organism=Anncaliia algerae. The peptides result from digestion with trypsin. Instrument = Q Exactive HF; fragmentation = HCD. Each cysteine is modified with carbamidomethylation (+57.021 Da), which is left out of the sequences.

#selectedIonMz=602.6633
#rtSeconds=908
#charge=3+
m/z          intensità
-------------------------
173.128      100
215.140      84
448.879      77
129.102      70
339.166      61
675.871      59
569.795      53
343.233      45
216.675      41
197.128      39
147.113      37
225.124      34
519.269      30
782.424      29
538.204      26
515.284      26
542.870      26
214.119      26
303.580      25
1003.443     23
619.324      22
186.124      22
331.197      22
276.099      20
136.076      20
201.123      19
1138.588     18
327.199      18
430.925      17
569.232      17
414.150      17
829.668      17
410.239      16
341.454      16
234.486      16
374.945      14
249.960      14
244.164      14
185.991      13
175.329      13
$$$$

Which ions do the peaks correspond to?
y1-18 129.102 | y1 147.113 | a2 215.140 | b2-18 225.124 | int(LNV) 327.199 | y3 331.197 | b3-18 339.166 | int(KPSP) 410.239 | y5 515.284 | y9^2 519.269 | y10^2 569.795 | y11^2 619.324 | y12^2 675.871 | y14^2 782.424 | y10 1138.588

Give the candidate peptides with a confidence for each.
1. ELNVLVTHEQKPSPSK	99%

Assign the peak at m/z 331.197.
Assignment for m/z 331.197: y3, i.e. the last 3 residues (PSK), charge 1+.

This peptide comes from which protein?
40S ribosomal protein S24 (H312_02605, A0A059EZ52), residues 6 to 21.

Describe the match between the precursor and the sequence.
The error is -0.1 ppm relative to the theoretical m/z of 602.6634.